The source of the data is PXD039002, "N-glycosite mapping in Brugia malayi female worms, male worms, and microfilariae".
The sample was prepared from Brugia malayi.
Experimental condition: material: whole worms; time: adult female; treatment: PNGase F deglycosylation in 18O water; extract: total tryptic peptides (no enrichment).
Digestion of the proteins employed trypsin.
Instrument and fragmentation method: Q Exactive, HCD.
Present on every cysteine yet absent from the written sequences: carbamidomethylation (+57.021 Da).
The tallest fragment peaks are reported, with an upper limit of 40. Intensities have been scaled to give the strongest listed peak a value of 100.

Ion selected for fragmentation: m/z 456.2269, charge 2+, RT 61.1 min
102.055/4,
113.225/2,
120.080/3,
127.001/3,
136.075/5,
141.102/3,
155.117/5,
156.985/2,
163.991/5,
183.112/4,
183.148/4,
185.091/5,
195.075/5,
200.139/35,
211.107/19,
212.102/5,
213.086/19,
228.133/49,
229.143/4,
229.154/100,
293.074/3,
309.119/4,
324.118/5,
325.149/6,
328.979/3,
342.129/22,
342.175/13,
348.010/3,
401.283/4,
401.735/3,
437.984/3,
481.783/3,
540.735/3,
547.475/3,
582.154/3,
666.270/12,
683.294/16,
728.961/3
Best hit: NLNPDEPL
Assignment confidence: 0.85
Alternatives: other [0.15]
Mods: none
Chemical formula: C39H62N10O15
Theoretical neutral mass: 910.4396 Da
Mass error: -0.4 ppm
Intensity explained: 79%
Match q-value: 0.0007
Organism: Brugia malayi
Residues the ladder does not order: N1-L2, P4-E6, P7-L8
Assignments: 102.055 is E immonium, 185.091 is internal PD-CO, 200.139 is a2, 211.107 is b2-NH3, 212.102 is internal NP, 213.086 is internal PD, 228.133 is b2, 229.154 is y2, 324.118 is internal PDE-H2O, 325.149 is b3-NH3, 342.129 is internal PDE, 342.175 is b3, 666.270 is b6-NH3, 683.294 is b6